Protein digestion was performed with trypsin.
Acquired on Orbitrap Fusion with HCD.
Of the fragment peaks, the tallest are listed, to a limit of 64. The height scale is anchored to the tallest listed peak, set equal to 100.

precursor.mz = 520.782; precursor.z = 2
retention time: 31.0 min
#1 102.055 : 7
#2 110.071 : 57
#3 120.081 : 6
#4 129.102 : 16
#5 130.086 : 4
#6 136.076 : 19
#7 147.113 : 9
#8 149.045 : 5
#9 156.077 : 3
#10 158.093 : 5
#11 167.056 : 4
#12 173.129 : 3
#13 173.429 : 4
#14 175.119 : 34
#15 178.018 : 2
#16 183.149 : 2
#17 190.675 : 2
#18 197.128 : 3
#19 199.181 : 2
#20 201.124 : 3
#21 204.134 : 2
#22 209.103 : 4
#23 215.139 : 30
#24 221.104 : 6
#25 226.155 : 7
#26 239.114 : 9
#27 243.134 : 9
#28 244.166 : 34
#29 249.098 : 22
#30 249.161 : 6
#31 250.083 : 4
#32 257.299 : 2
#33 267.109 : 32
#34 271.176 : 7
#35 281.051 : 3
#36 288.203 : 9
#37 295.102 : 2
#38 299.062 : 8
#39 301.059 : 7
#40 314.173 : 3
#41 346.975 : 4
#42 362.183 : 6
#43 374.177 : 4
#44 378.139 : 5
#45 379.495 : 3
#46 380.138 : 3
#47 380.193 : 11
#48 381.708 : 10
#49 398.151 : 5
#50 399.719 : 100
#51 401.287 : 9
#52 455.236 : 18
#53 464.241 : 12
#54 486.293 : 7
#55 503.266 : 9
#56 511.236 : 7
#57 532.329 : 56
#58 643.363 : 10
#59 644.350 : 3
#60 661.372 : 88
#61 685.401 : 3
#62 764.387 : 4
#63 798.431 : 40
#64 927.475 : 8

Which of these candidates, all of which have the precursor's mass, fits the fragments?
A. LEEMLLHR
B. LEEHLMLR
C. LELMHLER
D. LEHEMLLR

D - LEHEMLLR. A count of matched b and y ions gives 6 for A, 8 for B, 6 for C and 11 for D.

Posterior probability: 0.99
Peak labels:
102.06 → immonium E
110.07 → immonium H
158.09 → y1-17
175.12 → y1
215.14 → a2
239.11 → int EH-28
243.13 → b2
249.10 → int EH-18
267.11 → int EH
271.18 → y2-17
288.20 → y2
362.18 → b3-18
374.18 → int EML
380.14 → int HEM-18
380.19 → b3
398.15 → int HEM
399.72 → y6(2+)
401.29 → y3
455.24 → y7-18(2+)
464.24 → y7(2+)
511.24 → int HEML
532.33 → y4
643.36 → y5-18
644.35 → y5-17
661.37 → y5
798.43 → y6
927.48 → y7